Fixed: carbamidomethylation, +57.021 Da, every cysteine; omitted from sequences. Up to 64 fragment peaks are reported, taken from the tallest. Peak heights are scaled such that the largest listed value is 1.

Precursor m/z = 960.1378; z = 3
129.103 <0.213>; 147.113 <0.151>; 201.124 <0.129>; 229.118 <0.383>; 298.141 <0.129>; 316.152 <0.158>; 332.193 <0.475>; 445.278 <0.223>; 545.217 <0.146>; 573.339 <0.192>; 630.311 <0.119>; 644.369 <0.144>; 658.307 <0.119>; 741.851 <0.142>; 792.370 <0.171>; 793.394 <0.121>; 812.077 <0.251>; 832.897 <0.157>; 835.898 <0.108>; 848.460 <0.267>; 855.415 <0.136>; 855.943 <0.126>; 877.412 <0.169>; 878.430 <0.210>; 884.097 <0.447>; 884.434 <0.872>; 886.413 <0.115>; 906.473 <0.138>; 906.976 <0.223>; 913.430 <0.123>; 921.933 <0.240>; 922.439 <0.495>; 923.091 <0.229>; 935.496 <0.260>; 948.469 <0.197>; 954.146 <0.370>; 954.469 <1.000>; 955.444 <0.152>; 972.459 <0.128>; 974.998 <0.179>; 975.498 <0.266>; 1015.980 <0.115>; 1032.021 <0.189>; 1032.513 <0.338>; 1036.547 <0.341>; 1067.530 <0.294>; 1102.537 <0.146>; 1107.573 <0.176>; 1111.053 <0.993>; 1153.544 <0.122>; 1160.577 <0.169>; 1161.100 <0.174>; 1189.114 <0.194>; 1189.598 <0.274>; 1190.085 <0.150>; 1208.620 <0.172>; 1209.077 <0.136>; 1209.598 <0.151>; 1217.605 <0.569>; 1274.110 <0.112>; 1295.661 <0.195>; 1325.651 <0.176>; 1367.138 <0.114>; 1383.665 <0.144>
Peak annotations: 147.113 y1; 332.193 y3; 445.278 y4; 573.339 y6; 644.369 y7; 848.460 y9; 935.496 y10; 1036.547 y11; 1107.573 y12; 1208.620 y13; 1295.661 y14; 855.943 y18²⁺; 906.473 y19²⁺; 974.998 y20²⁺; 1032.021 y21²⁺; 1067.530 y22²⁺; 1111.053 y23²⁺; 1160.577 y24²⁺; 1189.114 y25²⁺; 1217.605 y26²⁺; 1325.651 y28²⁺; 884.097 y28³⁺; 922.439 y29³⁺; 229.118 b2; 316.152 b3; 658.307 b7; 741.851 b15²⁺; 792.370 b16²⁺; 835.898 b17²⁺; 886.413 b18²⁺; 921.933 b19²⁺; 972.459 b20²⁺; 1015.980 b21²⁺; 1153.544 b24²⁺; 1274.110 b27²⁺; 129.103 y1-H2O; 1102.537 y23-NH3²⁺; 1209.077 y26-NH3²⁺; 298.141 b3-H2O; 877.412 b18-H2O²⁺; 913.430 b19-NH3²⁺; 201.124 a2; 630.311 a7; 954.146 precursor-H2O³⁺; 954.469 precursor-NH3³⁺; 884.434 y28³⁺ isotope; 906.976 y19²⁺ isotope; 975.498 y20²⁺ isotope
Proposed peptides:
* IDSEGGVSANHTSRATSTATSGFAGAIGQK	almost certain
Mods: none | Calculated mass: 2877.3853 Da | Share of listed intensity explained: 81% | Bonds covered: 24 of 29 | Source protein: Peroxisomal multifunctional enzyme type 2 (HSD17B4, P51659) | Position in protein: 302-331 | Organism: Homo sapiens

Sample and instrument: Sample from Homo sapiens. Conditions of this sample: method: Q Exactive, LC-MS/MS. Proteins were proteolysed with trypsin. Fragmentation mode: HCD.